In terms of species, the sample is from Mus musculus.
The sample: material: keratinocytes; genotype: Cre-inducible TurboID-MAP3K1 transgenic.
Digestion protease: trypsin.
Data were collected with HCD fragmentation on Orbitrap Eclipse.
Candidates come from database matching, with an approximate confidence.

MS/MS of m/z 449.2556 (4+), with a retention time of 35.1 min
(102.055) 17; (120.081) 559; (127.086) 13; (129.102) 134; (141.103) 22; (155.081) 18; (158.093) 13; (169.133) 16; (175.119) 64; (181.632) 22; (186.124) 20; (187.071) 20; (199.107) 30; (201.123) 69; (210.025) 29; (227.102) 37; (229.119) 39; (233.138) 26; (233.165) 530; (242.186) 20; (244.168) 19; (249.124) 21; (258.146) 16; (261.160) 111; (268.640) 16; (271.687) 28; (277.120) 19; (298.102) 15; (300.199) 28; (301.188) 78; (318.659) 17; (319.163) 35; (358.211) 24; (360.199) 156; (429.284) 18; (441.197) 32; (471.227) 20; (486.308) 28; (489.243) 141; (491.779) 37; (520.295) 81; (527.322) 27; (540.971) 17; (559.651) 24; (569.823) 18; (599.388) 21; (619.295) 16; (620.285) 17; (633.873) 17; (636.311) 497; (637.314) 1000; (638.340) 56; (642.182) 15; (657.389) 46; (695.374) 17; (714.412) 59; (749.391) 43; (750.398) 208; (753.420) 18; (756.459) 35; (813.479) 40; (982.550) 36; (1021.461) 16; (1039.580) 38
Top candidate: VEGEIKVPEVDIK[Carbamidomethyl]GPK
Confidence in the match: 0.25
Competing matches: VEGEIKVPEVD[Carbamidomethyl]IKGPK (confidence 0.05); VEGEIKVPE[Carbamidomethyl]VDIKGPK (confidence 0.05)
Annotated peaks, assuming the first:
244.168	y2
301.188	y3
486.308	y4
599.388	y5
300.199	y5^2+
714.412	y6
813.479	y7
1039.580	y9
520.295	y9^2+
569.823	y10^2+
633.873	y11^2+
229.119	b2
129.102	y1-H2O
638.340	b6-H2O
201.123	a2
258.146	a3
102.055	imm E